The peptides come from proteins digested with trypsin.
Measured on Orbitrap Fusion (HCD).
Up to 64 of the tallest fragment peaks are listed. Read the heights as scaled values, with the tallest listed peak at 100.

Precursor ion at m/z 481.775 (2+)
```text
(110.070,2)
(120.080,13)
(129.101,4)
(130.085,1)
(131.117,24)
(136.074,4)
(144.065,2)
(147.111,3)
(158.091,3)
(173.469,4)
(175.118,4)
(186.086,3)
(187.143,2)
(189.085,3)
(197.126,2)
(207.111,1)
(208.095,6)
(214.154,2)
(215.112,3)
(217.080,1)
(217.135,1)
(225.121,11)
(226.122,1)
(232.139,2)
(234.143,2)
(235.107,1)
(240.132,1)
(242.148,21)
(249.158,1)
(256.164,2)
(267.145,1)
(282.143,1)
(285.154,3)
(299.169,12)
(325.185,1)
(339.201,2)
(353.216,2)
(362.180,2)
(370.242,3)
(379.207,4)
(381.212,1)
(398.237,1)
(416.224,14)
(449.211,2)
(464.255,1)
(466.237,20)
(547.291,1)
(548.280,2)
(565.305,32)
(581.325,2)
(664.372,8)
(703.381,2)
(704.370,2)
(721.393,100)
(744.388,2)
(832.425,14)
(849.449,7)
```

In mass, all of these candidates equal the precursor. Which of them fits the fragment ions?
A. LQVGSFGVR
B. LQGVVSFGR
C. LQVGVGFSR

B
Ion types: b and y; matched: 6 for A, 11 for B and 7 for C.

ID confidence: secure
Matched peaks: 120.080 F immonium; 158.091 y1-NH3; 175.118 y1; 186.086 int QG; 207.111 int SF-CO; 214.154 a2; 215.112 y2-NH3; 225.121 b2-NH3; 226.122 b2-NH3 iso1; 232.139 y2; 235.107 int SF; 242.148 b2; 256.164 int GVV; 282.143 b3-NH3; 285.154 int QGV; 299.169 b3; 362.180 y3-NH3; 370.242 a4; 379.207 y3; 381.212 b4-NH3; 398.237 b4; 416.224 y8-H2O(2+); 449.211 y4-NH3; 466.237 y4; 547.291 y5-H2O; 548.280 y5-NH3; 565.305 y5; 664.372 y6; 703.381 y7-H2O; 704.370 y7-NH3; 721.393 y7; 832.425 y8-NH3; 849.449 y8